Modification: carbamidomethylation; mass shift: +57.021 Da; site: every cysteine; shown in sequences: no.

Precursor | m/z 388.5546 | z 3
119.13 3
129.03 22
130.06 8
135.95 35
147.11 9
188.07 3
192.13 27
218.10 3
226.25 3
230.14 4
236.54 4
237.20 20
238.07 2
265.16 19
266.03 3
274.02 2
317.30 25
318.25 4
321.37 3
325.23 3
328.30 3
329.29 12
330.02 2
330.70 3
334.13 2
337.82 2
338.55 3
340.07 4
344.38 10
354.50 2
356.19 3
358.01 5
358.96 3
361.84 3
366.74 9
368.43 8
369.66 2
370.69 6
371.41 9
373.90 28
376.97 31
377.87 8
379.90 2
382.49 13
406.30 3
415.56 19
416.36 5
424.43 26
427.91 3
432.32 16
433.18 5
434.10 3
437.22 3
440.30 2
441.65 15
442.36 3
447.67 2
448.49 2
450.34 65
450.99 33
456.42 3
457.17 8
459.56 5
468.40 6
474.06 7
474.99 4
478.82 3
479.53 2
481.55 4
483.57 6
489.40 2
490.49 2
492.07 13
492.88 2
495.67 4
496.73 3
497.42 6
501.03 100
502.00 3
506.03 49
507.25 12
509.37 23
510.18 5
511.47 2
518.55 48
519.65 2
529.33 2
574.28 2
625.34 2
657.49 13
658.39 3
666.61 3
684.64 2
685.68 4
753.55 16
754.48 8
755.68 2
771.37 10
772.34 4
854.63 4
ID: YTKNPKDVAK - 0.99
PTMs: none; Theoretical neutral mass: 1162.6346 Da; Bonds covered: 7 of 9; Neutral mass: 1162.642 Da
Explained peaks: 501.03 is y9^2 | 450.34 is y8^2 | 135.95 is Y immonium | 424.43 is b7^2 | 317.30 is y3 | 509.37 is b9^2 | 237.20 is a2 | 265.16 is b2 | 432.32 is y4 | 492.07 is y9-H2O^2 | 657.49 is y6 | 329.29 is y6^2 | 771.37 is y7 | 366.74 is b6^2 | 147.11 is y1 | 433.18 is y4+i | 772.34 is y7+i | 658.39 is y6+i

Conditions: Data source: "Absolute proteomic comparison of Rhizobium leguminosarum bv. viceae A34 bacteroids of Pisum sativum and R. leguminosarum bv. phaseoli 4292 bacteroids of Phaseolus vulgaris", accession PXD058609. Digested with trypsin. Spectra from LTQ Orbitrap, fragmentation method CID. Low-resolution MS/MS; allow 0.5 m/z on fragment masses.